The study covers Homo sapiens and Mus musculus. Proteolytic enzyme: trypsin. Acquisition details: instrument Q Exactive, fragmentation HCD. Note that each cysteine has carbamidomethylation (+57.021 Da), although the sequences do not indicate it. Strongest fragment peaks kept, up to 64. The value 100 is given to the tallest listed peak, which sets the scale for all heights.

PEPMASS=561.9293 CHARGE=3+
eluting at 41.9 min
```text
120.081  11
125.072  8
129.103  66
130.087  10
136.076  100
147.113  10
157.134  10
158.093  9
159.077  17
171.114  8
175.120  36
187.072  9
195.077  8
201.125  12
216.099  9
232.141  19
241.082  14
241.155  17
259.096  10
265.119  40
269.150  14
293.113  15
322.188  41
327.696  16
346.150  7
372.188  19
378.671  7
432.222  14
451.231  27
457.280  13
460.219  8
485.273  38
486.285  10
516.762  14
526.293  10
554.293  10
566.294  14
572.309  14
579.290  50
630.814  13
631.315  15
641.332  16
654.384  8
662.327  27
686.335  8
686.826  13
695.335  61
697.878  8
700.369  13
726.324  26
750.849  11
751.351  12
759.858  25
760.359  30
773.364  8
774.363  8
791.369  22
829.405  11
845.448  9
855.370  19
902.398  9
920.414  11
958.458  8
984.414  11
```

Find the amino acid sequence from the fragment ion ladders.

The neutral mass calculated from the precursor m/z 561.9293 and charge 3+ is 1682.766 Da.

y series, read from the C-terminus, beginning at water plus a proton (19.018):
y1 175.120: +156.102 = R
y2 322.188: +147.068 = F
y3 451.231: +129.043 = E
y4 579.290: +128.059 = Q
y5 726.324: +147.034 = M(+15.99)
y6 855.370: +129.046 = possibly E
y7 984.414: +129.044 = E
Intact peptide (MH+) less the final y ion: 699.36 = a gap that this step does not resolve

In the b series, reading runs from the N-terminus and begins at a proton (1.007):
b ion 187.072: +186.065 = possibly W, or A + D, or E + G
b ion 372.188: +185.116 = possibly G + K
b ion 485.273: +113.085 = L/I
b ion 572.309: +87.036 = S
b ion 700.369: +128.060 = Q
b ion 829.405: +129.036 = E
b ion 958.458: +129.053 = possibly E

Putting the steps together: <gap 186.065><gap 185.116>LSQE<gap 129.053>M[Oxidation]QEFR. This is not a full sequence. Any L could be I.

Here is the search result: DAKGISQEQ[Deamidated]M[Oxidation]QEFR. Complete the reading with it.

186.065: DA, 186.064 by calculation
185.116: KG, 185.116 by calculation
129.053: Q[Deamidated], 129.043 by calculation
Whole peptide: calculated 1682.757 Da, measured 1682.766.

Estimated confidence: very strong, 99%
Fragment matches: Imm-F at 120.08 | y1-NH3 at 158.09 | a2 at 159.08 | y1 at 175.12 | b2 at 187.07 | y2 at 322.19 | b4 at 372.19 | y3 at 451.23 | a5 at 457.28 | b5 at 485.27 | b6-H2O at 554.29 | b6 at 572.31 | y4 at 579.29 | y5-CH4SO at 662.33 | b7 at 700.37 | y5 at 726.32 | y6-CH4SO at 791.37 | b8 at 829.41 | y6 at 855.37 | y7-CH4SO at 920.41 | b9 at 958.46 | y7 at 984.41